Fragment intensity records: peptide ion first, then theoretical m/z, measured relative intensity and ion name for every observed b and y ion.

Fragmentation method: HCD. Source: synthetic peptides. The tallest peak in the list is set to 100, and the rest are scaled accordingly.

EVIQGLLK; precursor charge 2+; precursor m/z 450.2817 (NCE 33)
147.11; 40 = y1 | 229.12; 19 = b2 | 260.20; 37 = y2
279.68; 3 = y5^2 | 336.23; 11 = y6^2 | 373.28; 9 = y3
430.30; 95 = y4 | 527.28; 1 = b5 | 558.36; 80 = y5
671.45; 100 = y6 | 770.51; 5 = y7

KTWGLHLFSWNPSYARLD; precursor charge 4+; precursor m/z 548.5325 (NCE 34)
134.04; 4 = y1 | 230.15; 4 = b2 | 247.13; 4 = y2
319.17; 4 = y5^2 | 362.20; 15 = b6^2 | 403.23; 6 = y3
411.21; 44 = y7^2 | 416.23; 2 = b3 | 418.74; 12 = b7^2
419.56; 3 = b10^3 | 474.27; 38 = y4 | 492.28; 11 = b8^2
535.79; 25 = b9^2 | 586.33; 7 = b5 | 628.83; 10 = b10^2
637.33; 100 = y5 | 685.85; 22 = b11^2 | 723.39; 10 = b6
724.36; 50 = y6 | 803.39; 14 = y13^2 | 821.42; 35 = y7
836.48; 5 = b7 | 935.46; 1 = y8 | 983.55; 5 = b8
1070.58; 4 = b9 | 1256.66; 1 = b10

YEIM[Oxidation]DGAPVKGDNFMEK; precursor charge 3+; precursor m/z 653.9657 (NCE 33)
147.11; 32 = y1 | 276.16; 23 = y2 | 293.11; 100 = b2
406.20; 3 = b3 | 407.20; 18 = y3 | 484.73; 20 = y8^2
553.23; 6 = b4 | 554.26; 8 = y4 | 582.79; 50 = y10^2
618.31; 8 = y11^2 | 646.82; 28 = y12^2 | 668.31; 20 = y5
704.33; 35 = y13^2 | 777.85; 35 = y14^2 | 783.33; 6 = y6
796.32; 3 = b7 | 834.39; 30 = y15^2 | 840.36; 59 = y7
898.91; 8 = y16^2 | 968.45; 45 = y8 | 1067.52; 3 = y9
1164.57; 66 = y10 | 1292.63; 6 = y12 | 1407.66; 7 = y13

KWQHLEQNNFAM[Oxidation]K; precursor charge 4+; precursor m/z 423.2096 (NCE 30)
147.11; 33 = y1 | 256.63; 10 = y4^2 | 290.65; 10 = b4^2
294.15; 62 = y2 | 347.20; 10 = b5^2 | 365.19; 100 = y3
411.72; 38 = b6^2 | 416.53; 15 = y10^3 | 443.24; 8 = b3
475.75; 41 = b7^2 | 512.25; 28 = y4 | 515.24; 6 = b12^3
532.77; 34 = b8^2 | 580.30; 29 = b4 | 589.79; 18 = b9^2
624.30; 6 = y10^2 | 693.38; 10 = b5 | 822.43; 15 = b6
950.48; 3 = b7

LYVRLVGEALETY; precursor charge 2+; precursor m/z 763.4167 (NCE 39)
182.08; 94 = y1 | 277.15; 22 = b2 | 283.13; 68 = y2
372.74; 2 = b6^2 | 376.22; 4 = b3 | 465.77; 6 = b8^2
532.32; 26 = b4 | 645.41; 13 = b5 | 744.48; 19 = b6
801.50; 13 = b7 | 930.54; 100 = b8 | 1001.58; 100 = b9
1114.66; 32 = b10 | 1150.61; 3 = y10 | 1243.70; 36 = b11
1249.68; 4 = y11

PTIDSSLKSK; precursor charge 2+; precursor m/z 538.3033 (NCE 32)
147.11; 54 = y1 | 199.11; 75 = b2 | 234.14; 28 = y2
362.24; 10 = y3 | 427.22; 25 = b4 | 489.78; 12 = y9^2
649.39; 59 = y6 | 764.41; 67 = y7 | 877.50; 100 = y8
978.55; 77 = y9

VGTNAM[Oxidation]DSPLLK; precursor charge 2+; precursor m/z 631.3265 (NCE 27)
147.11; 60 = y1 | 157.10; 19 = b2 | 258.14; 23 = b3
260.20; 42 = y2 | 372.19; 15 = b4 | 373.28; 6 = y3
410.22; 4 = y7^2 | 443.22; 19 = b5 | 445.74; 12 = y8^2
470.33; 56 = y4 | 502.76; 34 = y9^2 | 553.28; 73 = y10^2
557.37; 54 = y5 | 581.79; 46 = y11^2 | 672.39; 64 = y6
705.29; 12 = b7 | 792.32; 7 = b8 | 819.43; 100 = y7
889.37; 1 = b9 | 890.47; 73 = y8 | 1002.46; 12 = b10
1004.51; 39 = y9 | 1105.56; 9 = y10 | 1115.54; 9 = b11
1162.58; 24 = y11

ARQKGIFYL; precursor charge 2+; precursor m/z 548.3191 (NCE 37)
132.10; 34 = y1 | 228.15; 22 = b2 | 271.16; 7 = b5^2
295.17; 91 = y2 | 327.71; 15 = b6^2 | 356.20; 12 = b3
401.24; 12 = b7^2 | 484.30; 35 = b4 | 541.32; 63 = b5
654.40; 100 = b6 | 801.47; 91 = b7 | 964.54; 13 = b8

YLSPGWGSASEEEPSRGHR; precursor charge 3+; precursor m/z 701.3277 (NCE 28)
175.12; 5 = y1 | 277.15; 33 = b2 | 355.20; 2 = y6^2
364.19; 17 = b3 | 419.72; 3 = y7^2 | 484.24; 2 = y8^2
592.28; 3 = y10^2 | 627.79; 5 = y11^2 | 671.31; 10 = y12^2
699.82; 55 = y13^2 | 704.34; 2 = b6 | 709.39; 2 = y6
792.86; 23 = y14^2 | 821.37; 28 = y15^2 | 838.43; 1 = y7
869.90; 100 = y16^2 | 913.41; 97 = y17^2 | 969.96; 6 = y18^2

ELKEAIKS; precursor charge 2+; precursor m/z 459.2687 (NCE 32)
106.05; 22 = y1 | 234.14; 100 = y2 | 243.13; 12 = b2
338.21; 23 = y6^2 | 347.23; 11 = y3 | 371.23; 11 = b3
394.75; 13 = y7^2 | 406.75; 30 = b7^2 | 418.27; 16 = y4
500.27; 15 = b4 | 547.31; 38 = y5 | 571.31; 45 = b5
675.40; 57 = y6 | 684.39; 18 = b6

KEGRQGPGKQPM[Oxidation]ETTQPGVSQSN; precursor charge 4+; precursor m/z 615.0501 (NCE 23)
133.06; 27 = y1 | 220.09; 61 = y2 | 348.15; 9 = y3
435.18; 29 = y4 | 534.25; 6 = y5 | 547.94; 6 = b15^3
590.62; 99 = b16^3 | 641.98; 91 = b18^3 | 675.01; 100 = b19^3
688.33; 32 = y7 | 704.02; 39 = b20^3 | 746.70; 31 = b21^3
775.71; 23 = b22^3 | 821.40; 6 = b15^2 | 885.43; 53 = b16^2
962.47; 31 = b18^2 | 1012.00; 8 = b19^2

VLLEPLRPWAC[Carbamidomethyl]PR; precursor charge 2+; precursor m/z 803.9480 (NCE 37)
175.12; 41 = y1 | 213.16; 100 = b2 | 272.17; 21 = y2
326.24; 20 = b3 | 393.69; 4 = y6^2 | 432.20; 7 = y3
455.29; 8 = b4 | 503.24; 17 = y4 | 576.81; 77 = y9^2
641.33; 5 = y10^2 | 689.32; 6 = y5 | 697.87; 8 = y11^2
754.41; 6 = y12^2 | 786.37; 83 = y6 | 821.52; 13 = b7
1104.66; 2 = b9 | 1152.61; 5 = y9 | 1335.72; 14 = b11
1394.74; 2 = y11

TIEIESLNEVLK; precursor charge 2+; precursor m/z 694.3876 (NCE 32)
147.11; 10 = y1 | 215.14; 100 = b2 | 260.20; 11 = y2
344.18; 54 = b3 | 359.27; 9 = y3 | 457.27; 5 = b4
488.31; 7 = y4 | 586.31; 1 = b5 | 602.35; 19 = y5
673.34; 1 = b6 | 715.43; 10 = y6 | 802.47; 35 = y7
931.51; 44 = y8 | 1044.59; 28 = y9 | 1173.64; 46 = y10

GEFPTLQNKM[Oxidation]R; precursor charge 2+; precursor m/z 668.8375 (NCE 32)
175.12; 8 = y1 | 187.07; 27 = b2 | 322.15; 3 = y2
334.14; 9 = b3 | 403.22; 6 = y6^2 | 431.19; 1 = b4
450.25; 3 = y3 | 453.74; 9 = y7^2 | 502.27; 100 = y8^2
564.29; 12 = y4 | 575.81; 39 = y9^2 | 692.35; 18 = y5
805.43; 15 = y6 | 906.48; 18 = y7 | 1003.54; 51 = y8
1150.60; 3 = y9